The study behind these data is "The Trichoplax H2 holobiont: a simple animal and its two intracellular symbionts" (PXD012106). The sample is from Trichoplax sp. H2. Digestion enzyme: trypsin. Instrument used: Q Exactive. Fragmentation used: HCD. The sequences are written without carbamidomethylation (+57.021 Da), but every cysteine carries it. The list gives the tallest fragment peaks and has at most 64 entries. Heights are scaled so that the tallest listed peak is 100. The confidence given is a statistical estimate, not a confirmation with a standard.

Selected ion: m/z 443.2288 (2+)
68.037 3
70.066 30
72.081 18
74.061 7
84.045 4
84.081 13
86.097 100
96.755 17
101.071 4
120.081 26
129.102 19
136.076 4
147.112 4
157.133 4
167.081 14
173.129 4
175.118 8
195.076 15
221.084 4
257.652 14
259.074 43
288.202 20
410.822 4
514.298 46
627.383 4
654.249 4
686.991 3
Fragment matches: 70.066 (P immonium), 84.045 (a1), 86.097 (L/I immonium), 101.071 (Q immonium), 175.118 (y1), 195.076 (b2-CH4SO), 257.652 (y4^2), 259.074 (b2), 288.202 (y2), 514.298 (y4), 627.383 (y5)
Shortlist:
- (pyro)-QM(ox)LPEIR - 0.99
Molecular formula: C38H64N10O12S
Monoisotopic mass: 884.4426 Da
Precursor error: +0.5 ppm
Backbone bonds with an ion: 4 of 6
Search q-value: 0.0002
Protein: V-type proton ATPase subunit E (TRIADDRAFT_63784, B3RT30)
Protein positions: 206-212
Precursor neutral mass: 884.443 Da